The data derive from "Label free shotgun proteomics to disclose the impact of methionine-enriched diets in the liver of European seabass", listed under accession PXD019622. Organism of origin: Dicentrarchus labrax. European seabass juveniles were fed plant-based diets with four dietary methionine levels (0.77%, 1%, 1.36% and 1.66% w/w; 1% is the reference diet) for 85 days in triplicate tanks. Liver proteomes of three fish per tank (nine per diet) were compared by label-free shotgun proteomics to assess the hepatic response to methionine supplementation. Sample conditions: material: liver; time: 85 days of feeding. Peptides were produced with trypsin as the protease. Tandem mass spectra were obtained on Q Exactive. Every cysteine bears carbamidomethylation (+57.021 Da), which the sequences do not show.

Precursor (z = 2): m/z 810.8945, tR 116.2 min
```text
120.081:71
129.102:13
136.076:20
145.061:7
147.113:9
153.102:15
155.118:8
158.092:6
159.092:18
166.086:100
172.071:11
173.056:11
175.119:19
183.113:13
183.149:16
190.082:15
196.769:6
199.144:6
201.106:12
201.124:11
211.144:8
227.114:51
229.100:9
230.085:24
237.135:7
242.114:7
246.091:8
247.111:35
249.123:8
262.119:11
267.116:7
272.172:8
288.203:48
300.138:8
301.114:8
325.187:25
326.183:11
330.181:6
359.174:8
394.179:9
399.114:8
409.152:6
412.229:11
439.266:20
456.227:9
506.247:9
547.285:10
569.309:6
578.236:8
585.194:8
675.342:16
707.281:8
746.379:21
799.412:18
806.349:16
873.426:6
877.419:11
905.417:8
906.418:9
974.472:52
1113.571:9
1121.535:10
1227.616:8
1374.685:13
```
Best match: VM(ox)FNSNLSCILVHA, firm, 99%
Mods: oxidation on M2
Elemental formula: C70H113N19O21S2
Monoisotopic mass: 1619.7800 Da
Precursor error: -3.4 ppm
Backbone bonds with an ion: 7 of 13
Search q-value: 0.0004
Neutral mass: 1619.774 Da
Explained peaks:
120.081 imm. F
227.114 y2
247.111 b2
439.266 y4
799.412 y7
183.113 b2-CH4SO
1374.685 y12
326.183 y3
1113.571 y10
229.100 b2-H2O
394.179 b3
1227.616 y11
330.181 b3-CH4SO
409.152 int. M(ox)FN